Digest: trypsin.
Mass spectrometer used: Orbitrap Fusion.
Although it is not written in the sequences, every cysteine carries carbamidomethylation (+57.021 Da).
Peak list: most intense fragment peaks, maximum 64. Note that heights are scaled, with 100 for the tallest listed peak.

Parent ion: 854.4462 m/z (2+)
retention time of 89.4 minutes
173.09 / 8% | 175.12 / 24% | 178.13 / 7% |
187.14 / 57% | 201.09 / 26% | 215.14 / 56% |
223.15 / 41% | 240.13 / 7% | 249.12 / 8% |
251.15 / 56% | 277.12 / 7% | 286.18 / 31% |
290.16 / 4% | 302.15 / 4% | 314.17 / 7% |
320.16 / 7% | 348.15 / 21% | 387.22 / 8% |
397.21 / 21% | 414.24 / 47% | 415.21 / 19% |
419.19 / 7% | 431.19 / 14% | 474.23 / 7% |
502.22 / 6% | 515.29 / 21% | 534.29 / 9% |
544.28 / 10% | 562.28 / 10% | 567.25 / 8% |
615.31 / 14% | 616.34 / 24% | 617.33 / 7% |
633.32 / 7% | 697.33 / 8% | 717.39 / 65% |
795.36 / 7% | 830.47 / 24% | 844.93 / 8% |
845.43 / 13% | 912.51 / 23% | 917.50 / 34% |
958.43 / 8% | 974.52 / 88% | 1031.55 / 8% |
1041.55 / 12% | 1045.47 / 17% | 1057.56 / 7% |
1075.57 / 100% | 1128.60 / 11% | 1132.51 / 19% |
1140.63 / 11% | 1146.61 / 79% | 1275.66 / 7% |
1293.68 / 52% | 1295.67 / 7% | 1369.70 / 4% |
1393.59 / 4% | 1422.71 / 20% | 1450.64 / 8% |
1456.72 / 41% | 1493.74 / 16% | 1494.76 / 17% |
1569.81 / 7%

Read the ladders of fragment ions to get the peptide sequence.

With a charge of 2+, the precursor at m/z 854.4462 amounts to 1706.878 Da as a neutral molecule.

y ladder from the C-terminus, baseline water + proton = 19.018:
y1 175.12: +156.10 = R
y 414.24: +239.12 = a gap that this step does not resolve
y 515.29: +101.05 = T
y 616.34: +101.05 = T
y 717.39: +101.05 = T
y 830.47: +113.08 = L/I
y 917.50: +87.03 = S
y 974.52: +57.02 = G
y 1075.57: +101.05 = T
y 1146.61: +71.04 = A
y 1293.68: +147.07 = F
y 1422.71: +129.03 = E
y 1493.74: +71.03 = A
Subtracting the last y ion from MH+: 214.15 = a gap (could be L/I + T, in either order)

With a proton (1.007) as the starting point, the b ladder from the N-terminus reads:
b2 215.14: +214.13 = a gap (could be L/I + T, in either order)
b3 286.18: +71.04 = A
b5 562.28: +276.10 = a gap (could be E + F, in either order)
b6 633.32: +71.04 = A

These steps get as far as [214.13 Da]AEFATGSLTTT[239.12 Da]R, leaving the gaps open. Read L as L or I.

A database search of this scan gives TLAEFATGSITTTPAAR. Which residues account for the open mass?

214.13: TL, 214.132 by calculation
239.12: PAA, 239.127 by calculation
Whole peptide: calculated 1706.884 Da, measured 1706.878.

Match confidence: firm, 99%
Identified fragments: {"int AT": 173.09, "y1": 175.12, "a2": 187.14, "int AE": 201.09, "b2": 215.14, "int PAA": 240.13, "int EF-28": 249.12, "int EF": 277.12, "b3": 286.18, "int FAT-18": 302.15, "int LAE": 314.17, "int FAT": 320.16, "int AEF": 348.15, "y4": 414.24, "int AEFA": 419.19, "y5": 515.29, "a5": 534.29, "b5-18": 544.28, "b5": 562.28, "b6-18": 615.31, "y6": 616.34, "b6": 633.32, "y7": 717.39, "y8": 830.47, "y9": 917.50, "y10": 974.52, "y11-18": 1057.56, "y11": 1075.57, "y12-18": 1128.60, "y12": 1146.61, "y13-18": 1275.66, "y13": 1293.68, "y14": 1422.71, "y15": 1493.74}
Probably mixed in: HLSNDVEPEVVEALR, 2+, precursor 853.94. Ions: b2 251.15, b5 567.25, b7 795.36, y8 912.51, y9 1041.55, y10 1140.63, y13 1456.72, y14 1569.81